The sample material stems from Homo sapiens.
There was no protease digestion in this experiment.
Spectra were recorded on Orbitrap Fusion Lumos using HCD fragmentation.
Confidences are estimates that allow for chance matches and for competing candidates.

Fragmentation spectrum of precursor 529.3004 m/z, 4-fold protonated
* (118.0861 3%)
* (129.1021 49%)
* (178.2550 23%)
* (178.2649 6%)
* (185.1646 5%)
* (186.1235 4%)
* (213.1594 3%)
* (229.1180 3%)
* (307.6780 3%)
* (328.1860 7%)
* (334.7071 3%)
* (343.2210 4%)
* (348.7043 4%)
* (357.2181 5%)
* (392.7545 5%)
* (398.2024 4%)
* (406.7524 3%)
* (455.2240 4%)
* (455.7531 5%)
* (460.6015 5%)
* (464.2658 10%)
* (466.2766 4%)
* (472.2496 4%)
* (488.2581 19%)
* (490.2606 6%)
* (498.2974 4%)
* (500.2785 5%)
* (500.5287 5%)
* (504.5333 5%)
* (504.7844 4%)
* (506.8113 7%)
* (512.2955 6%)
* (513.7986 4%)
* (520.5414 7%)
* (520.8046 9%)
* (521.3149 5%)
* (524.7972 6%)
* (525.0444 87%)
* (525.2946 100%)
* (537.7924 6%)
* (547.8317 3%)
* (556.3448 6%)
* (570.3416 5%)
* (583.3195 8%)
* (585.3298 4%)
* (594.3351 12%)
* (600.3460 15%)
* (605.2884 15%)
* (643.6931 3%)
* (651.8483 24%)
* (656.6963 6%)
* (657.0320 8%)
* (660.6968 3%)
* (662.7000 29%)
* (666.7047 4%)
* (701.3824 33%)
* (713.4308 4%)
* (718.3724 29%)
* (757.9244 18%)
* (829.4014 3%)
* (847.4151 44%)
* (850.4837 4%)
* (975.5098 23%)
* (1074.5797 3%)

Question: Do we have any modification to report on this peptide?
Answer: The answer is no.

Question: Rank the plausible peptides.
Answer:
* KGTQGKIVDLVKELDRDTV - 99%

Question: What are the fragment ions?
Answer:
ion	m/z
y(1)	118.0861
int(IV-CO)	185.1646
b(2)	186.1235
int(IV)	213.1594
int(DL)	229.1180
int(IVD)	328.1860
b(7)-NH3^2+	348.7043
b(7)^2+	357.2181
b(4)-NH3	398.2024
b(8)^2+	406.7524
b(5)-NH3	455.2240
b(9)-NH3^2+	455.7531
b(9)^2+	464.2658
b(13)^3+	466.2766
b(5)	472.2496
y(8)^2+	488.2581
y(4)	490.2606
b(10)-NH3^2+	512.2955
b(10)^2+	520.8046
precursor-H2O^4+	524.7972
precursor-NH3^4+	525.0444
precursor-NH3^4+ M+1	525.2946
y(9)^2+	537.7924
b(11)^2+	570.3416
b(6)-NH3	583.3195
y(10)-H2O^2+	585.3298
y(10)^2+	594.3351
b(6)	600.3460
y(5)	605.2884
y(17)^3+	643.6931
y(11)^2+	651.8483
y(18)^3+	662.7000
y(12)^2+	701.3824
b(7)	713.4308
y(6)	718.3724
y(13)^2+	757.9244
y(7)-H2O	829.4014
y(7)	847.4151
y(15)^2+	850.4837
y(8)	975.5098
y(9)	1074.5797

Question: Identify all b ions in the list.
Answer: b2, b5, b6, b7, b8, b9, b10, b11 and b13.

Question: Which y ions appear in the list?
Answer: y1, y4, y5, y6, y7, y8, y9, y10, y11, y12, y13, y15, y17 and y18.

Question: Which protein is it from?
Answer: Alpha-1-antitrypsin (SERPINA1, P01009), residues 187 to 205.